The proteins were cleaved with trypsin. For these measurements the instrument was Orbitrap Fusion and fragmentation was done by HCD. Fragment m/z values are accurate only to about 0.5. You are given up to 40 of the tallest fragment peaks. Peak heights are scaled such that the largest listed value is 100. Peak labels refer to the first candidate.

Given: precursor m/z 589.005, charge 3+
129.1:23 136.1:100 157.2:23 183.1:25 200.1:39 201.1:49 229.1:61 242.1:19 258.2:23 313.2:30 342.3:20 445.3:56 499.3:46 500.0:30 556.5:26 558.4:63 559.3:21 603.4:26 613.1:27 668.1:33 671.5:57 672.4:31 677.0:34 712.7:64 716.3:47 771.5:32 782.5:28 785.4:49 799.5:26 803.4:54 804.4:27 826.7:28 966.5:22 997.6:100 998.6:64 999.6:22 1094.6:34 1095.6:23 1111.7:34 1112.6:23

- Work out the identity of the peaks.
  y7+	771.5
y9+ +PE	997.6
y9++	499.3
y10+ +N	1111.7
y10++	556.5
y11++ +L	613.1
y12++ +Q	677.0
y13++ +A	712.7
y15++ +DI	826.7
b2+ +ID	229.1
b3+ +I	342.3
y1-H2O+	129.1
a2+	201.1
y9+ isotope	998.6
y10+ isotope	1112.6

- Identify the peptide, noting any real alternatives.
  IDIAQLNPEALGNIRK
Posterior probability: 99%
Could also be: none found

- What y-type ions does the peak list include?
  y7, y9, y10, y11, y12, y13 and y15.